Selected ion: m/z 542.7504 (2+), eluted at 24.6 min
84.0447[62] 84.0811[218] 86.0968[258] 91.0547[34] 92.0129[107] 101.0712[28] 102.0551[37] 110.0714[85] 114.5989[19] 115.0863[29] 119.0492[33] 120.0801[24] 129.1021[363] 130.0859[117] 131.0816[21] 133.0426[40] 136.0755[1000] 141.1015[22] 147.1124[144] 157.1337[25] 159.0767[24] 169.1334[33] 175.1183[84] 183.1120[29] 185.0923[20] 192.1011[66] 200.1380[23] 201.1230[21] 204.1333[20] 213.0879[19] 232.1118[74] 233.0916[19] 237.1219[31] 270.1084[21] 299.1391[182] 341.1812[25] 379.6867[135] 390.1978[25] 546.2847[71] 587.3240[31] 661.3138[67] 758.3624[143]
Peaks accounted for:
immonium E-18 84.0447
immonium K-17 84.0811
immonium E 102.0551
y1-18 129.1021
y1-17 130.0859
immonium Y 136.0755
y1 147.1124
internal-PD-28 185.0923
internal-PD 213.0879
internal-PDG 270.1084
a2 299.1391
y7^2+ 379.6867
y3 390.1978
y5 546.2847
y6 661.3138
y7 758.3624
Hits: {"YYPDGVNEK": "confident, 99%"}
Modified residues: none | Bond coverage: 5 of 8 | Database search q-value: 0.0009 | Measured neutral mass: 1083.486 Da | Stretches of unproven order: G5-V6, N7-E8

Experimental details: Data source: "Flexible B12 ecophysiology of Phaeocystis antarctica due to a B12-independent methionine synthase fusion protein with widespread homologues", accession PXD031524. The sample material stems from Phaeocystis antarctica. The digest was prepared with trypsin. The instrument in this experiment was Q Exactive.